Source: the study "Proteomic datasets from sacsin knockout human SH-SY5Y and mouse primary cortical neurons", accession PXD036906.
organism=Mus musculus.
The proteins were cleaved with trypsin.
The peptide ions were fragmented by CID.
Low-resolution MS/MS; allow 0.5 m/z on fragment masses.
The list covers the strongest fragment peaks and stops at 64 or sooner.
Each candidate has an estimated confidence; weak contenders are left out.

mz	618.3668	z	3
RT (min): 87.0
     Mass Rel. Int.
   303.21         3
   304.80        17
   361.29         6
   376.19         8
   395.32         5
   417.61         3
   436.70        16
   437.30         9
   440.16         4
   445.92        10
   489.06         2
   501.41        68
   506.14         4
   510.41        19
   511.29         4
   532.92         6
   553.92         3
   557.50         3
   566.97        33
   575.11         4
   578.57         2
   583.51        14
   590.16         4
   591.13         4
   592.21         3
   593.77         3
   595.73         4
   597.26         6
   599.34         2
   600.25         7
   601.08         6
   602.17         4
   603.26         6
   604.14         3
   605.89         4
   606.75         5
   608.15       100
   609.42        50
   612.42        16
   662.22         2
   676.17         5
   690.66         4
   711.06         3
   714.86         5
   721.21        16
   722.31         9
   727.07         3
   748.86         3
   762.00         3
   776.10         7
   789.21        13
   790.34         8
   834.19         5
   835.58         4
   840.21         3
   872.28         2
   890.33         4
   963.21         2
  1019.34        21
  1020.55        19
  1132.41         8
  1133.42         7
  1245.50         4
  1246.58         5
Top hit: [TMT6plex]-YLLGLTELLPAHQR
Confidence: 99%
Runners-up: n/a
Monoisotopic mass: 1852.0774 Da
Error: +0.7 ppm
Backbone bonds with an ion: 8 of 13
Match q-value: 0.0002
Species: Mus musculus
Order not shown by the fragments: Y1-L2, L3-G4, P10-A11, H12-R14
Identified fragments:
- y5 2+, 304.80
- y7 2+, 417.61
- y3, 440.16
- b7-H2O 2+, 501.41
- b2, 506.14
- b7 2+, 510.41
- b8 2+, 566.97
- y5, 608.15
- prec-H2O 3+, 612.42
- b4, 676.17
- y6, 721.21
- y6 M+1, 722.31
- b5, 789.21
- b5 M+1, 790.34
- y7, 834.19
- b6, 890.33
- b7, 1019.34
- b8, 1132.41
- b9, 1245.50